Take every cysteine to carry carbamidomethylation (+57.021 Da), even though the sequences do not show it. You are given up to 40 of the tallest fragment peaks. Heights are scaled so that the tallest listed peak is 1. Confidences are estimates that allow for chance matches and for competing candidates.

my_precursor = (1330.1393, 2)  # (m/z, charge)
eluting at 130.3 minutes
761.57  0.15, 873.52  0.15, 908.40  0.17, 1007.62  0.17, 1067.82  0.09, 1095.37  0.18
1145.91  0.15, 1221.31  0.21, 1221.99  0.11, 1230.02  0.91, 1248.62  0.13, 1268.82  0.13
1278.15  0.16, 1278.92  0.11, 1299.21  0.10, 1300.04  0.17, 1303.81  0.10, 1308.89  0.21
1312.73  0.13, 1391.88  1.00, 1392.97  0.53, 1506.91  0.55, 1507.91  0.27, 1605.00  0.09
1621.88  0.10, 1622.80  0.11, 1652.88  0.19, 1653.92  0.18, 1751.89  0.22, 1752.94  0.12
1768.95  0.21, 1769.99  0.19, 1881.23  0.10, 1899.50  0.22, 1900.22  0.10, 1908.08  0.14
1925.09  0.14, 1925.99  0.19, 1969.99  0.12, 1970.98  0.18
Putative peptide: SNPATYTGVFDDIRDVFAQTNEAK
Certainty: 99%
Elemental formula: C116H175N31O41
Theoretical neutral mass: 2658.2562 Da
Precursor error: +3.0 ppm
Share of listed intensity explained: 75%
Bond coverage: 12 of 23
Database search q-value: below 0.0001
Source protein: UvrABC system protein A (uvrA, P63382)
Protein positions: 697-720
Observed mass: 2658.264 Da
Residues whose order the peaks leave open: S1-N2, P3-A4, Y6-T7, G8-V9, I13-D15, Q19-K24
Labelled peaks:
761.57: y7
908.40: y8
1007.62: y9
1391.88: y12
1506.91: y13
1621.88: y14
1768.95: y15
1925.09: y17
1095.37: y19(2+)
1145.91: y20(2+)
1230.02: y22(2+)
1652.88: b15
1751.89: b16
1969.99: b18
1908.08: y17-NH3
873.52: b9-H2O
1392.97: y12 13C
1507.91: y13 13C
1622.80: y14 13C
1653.92: b15 13C
1752.94: b16 13C
1769.99: y15 13C
1925.99: y17 13C
1970.98: b18 13C

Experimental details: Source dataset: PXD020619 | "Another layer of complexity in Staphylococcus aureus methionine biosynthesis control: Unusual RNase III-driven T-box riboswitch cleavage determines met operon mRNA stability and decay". The biological material was derived from Staphylococcus aureus subsp. aureus str. Newman. Sample conditions: strain: Newman; material: cells; medium: chemically defined medium without methionine; treatment: methionine addition after methionine deprivation; dose: 10 mM methionine; time: 60 min after methionine addition; method: Orbitrap Elite, label-free. Protease used: trypsin. The spectra were recorded with CID fragmentation. The fragment scans are low resolution (about ±0.5 m/z).